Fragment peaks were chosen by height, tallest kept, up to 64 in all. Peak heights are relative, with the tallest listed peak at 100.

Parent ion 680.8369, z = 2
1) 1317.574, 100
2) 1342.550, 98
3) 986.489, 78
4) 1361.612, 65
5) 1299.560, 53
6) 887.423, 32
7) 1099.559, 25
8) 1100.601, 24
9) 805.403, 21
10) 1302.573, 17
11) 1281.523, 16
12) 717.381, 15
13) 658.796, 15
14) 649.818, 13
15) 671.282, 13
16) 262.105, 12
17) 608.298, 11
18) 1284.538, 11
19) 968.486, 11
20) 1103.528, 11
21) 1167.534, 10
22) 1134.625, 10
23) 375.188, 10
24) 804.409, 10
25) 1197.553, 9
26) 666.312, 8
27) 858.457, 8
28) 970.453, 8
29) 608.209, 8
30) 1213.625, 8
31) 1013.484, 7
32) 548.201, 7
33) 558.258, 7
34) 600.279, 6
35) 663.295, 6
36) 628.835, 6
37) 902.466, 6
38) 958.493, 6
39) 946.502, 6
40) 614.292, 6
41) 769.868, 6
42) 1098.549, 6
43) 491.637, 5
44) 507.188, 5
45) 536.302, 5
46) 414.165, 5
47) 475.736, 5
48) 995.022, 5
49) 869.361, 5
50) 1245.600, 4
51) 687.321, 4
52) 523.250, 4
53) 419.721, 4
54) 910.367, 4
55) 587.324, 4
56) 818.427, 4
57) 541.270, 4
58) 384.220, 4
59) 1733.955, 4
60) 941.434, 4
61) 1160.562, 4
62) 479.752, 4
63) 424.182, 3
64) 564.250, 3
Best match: TVETRDGQVINE
Match probability: 99%
Modified residues: none
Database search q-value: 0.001
Species: Sus scrofa
Termini: one end was not made by the enzyme
Stretches of unproven order: T1-V2, E3-R5, D6-Q8
Ions assigned: 986.489 b9, 887.423 b8, 262.105 y2, 968.486 b9-H2O, 375.188 y3, 1213.625 b11, 958.493 a9, 587.324 b5, 1160.562 y10

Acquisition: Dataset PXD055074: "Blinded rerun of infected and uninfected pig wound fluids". This sample is of Sus scrofa domesticus origin. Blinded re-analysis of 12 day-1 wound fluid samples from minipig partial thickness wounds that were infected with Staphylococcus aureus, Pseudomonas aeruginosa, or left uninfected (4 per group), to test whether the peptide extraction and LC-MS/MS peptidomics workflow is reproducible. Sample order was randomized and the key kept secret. Sample conditions: material: wound fluid from dressing; time: 24 hours post infection (day 1); extract: endogenous peptides (30 kDa filtrate). Digestion of the proteins employed trypsin. Spectrometer: timsTOF HT.